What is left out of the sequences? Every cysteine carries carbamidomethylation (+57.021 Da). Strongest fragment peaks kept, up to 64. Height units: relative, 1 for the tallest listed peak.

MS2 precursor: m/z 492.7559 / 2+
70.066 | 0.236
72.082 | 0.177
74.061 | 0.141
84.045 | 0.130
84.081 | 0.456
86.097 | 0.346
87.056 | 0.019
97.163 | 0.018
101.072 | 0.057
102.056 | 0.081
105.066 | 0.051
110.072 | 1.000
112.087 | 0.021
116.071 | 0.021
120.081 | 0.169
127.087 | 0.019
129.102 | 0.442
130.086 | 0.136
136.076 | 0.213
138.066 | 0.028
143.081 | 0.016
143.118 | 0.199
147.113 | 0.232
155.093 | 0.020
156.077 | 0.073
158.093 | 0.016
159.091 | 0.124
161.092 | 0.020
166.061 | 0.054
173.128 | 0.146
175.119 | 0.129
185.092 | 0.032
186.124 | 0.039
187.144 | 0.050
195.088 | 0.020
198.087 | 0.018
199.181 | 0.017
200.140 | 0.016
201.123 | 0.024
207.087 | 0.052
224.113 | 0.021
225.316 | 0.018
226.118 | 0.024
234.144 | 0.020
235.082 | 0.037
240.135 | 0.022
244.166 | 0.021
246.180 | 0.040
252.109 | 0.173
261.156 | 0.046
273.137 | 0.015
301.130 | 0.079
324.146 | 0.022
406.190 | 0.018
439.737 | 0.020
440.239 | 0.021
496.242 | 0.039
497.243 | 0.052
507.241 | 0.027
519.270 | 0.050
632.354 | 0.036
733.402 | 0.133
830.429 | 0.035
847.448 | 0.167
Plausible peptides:
1) HNTIICAR	0.99
Mods: only the fixed ones
Chemical formula: C40H69N15O12S
Theoretical neutral mass: 983.4971 Da
Precursor mass error: +0.2 ppm
Taxon: Mus musculus
Neutral mass: 983.497 Da
Termini: one end was not made by the enzyme
Residues whose order the peaks leave open: C6-A7
Interpreted peaks:
70.066 | 0.236 none
72.082 | 0.177 none
74.061 | 0.141 imm. T
84.045 | 0.130 none
84.081 | 0.456 none
86.097 | 0.346 imm. L/I
87.056 | 0.019 imm. N
97.163 | 0.018 none
101.072 | 0.057 none
102.056 | 0.081 none
105.066 | 0.051 none
110.072 | 1.000 imm. H
112.087 | 0.021 imm. R-NH3
116.071 | 0.021 none
120.081 | 0.169 none
127.087 | 0.019 none
129.102 | 0.442 none
130.086 | 0.136 none
136.076 | 0.213 none
138.066 | 0.028 none
143.081 | 0.016 none
143.118 | 0.199 none
147.113 | 0.232 none
155.093 | 0.020 none
156.077 | 0.073 none
158.093 | 0.016 y1-NH3
159.091 | 0.124 none
161.092 | 0.020 none
166.061 | 0.054 none
173.128 | 0.146 none
175.119 | 0.129 y1
185.092 | 0.032 none
186.124 | 0.039 none
187.144 | 0.050 none
195.088 | 0.020 none
198.087 | 0.018 none
199.181 | 0.017 none
200.140 | 0.016 none
201.123 | 0.024 none
207.087 | 0.052 none
224.113 | 0.021 a2
225.316 | 0.018 none
226.118 | 0.024 none
234.144 | 0.020 none
235.082 | 0.037 b2-NH3
240.135 | 0.022 none
244.166 | 0.021 none
246.180 | 0.040 none
252.109 | 0.173 b2
261.156 | 0.046 none
273.137 | 0.015 none
301.130 | 0.079 none
324.146 | 0.022 none
406.190 | 0.018 y3
439.737 | 0.020 none
440.239 | 0.021 none
496.242 | 0.039 none
497.243 | 0.052 none
507.241 | 0.027 none
519.270 | 0.050 y4
632.354 | 0.036 y5
733.402 | 0.133 y6
830.429 | 0.035 y7-NH3
847.448 | 0.167 y7

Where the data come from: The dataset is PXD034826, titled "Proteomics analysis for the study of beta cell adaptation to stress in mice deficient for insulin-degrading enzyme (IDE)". The sample was obtained from Mus musculus. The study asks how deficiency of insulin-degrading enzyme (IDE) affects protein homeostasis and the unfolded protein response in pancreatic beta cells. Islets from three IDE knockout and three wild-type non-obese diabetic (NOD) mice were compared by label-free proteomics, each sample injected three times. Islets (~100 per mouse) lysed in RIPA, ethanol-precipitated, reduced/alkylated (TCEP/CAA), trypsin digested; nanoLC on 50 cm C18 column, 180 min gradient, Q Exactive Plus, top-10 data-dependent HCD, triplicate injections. Sample details: strain: NOD; material: pancreatic islets. Protein digestion was performed with trypsin. Fragment m/z values are singly charged equivalents where a charge could be assigned, and as recorded otherwise.